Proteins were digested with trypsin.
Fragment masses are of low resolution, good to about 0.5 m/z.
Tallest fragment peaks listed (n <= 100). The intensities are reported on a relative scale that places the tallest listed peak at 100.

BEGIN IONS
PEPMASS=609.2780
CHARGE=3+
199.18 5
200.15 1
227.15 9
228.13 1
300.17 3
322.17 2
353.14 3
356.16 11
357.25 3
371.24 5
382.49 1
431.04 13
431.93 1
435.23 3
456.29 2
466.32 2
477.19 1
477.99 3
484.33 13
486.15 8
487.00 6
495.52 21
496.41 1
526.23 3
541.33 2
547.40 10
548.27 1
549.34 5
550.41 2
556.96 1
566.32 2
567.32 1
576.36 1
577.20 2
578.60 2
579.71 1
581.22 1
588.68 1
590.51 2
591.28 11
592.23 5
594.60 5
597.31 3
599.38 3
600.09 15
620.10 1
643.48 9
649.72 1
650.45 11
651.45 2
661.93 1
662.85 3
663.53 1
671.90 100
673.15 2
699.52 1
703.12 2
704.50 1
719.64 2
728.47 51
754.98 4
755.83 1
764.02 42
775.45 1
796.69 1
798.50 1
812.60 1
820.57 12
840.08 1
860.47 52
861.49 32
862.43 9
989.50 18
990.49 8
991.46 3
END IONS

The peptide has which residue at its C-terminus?
Arginine (R).

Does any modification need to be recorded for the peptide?
Nope.

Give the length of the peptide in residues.
The peptide is 16 residues long.

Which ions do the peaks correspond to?
- b3, 300.17
- b4-18, 353.14
- b4, 371.24
- b5, 484.33
- y12(3+), 486.15
- y8(2+), 526.23
- y14(3+), 547.40
- y9(2+), 600.09
- y10(2+), 643.48
- y11-18(2+), 662.85
- y11(2+), 671.90
- y12(2+), 728.47
- y13-18(2+), 754.98
- y13(2+), 764.02
- y14(2+), 820.57

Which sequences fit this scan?
1. ADIAIGSFENHSDYMR, 0.99

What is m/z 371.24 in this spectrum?
Assignment for m/z 371.24: b4, i.e. the first 4 residues (ADIA), charge 1+.

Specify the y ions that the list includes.
y8, y9, y10, y11, y12, y13 and y14.

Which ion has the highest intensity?
m/z 671.90 is assigned as y11(2+), that is, the last 11 residues (GSFENHSDYMR), charge 2+.

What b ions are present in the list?
b3, b4 and b5.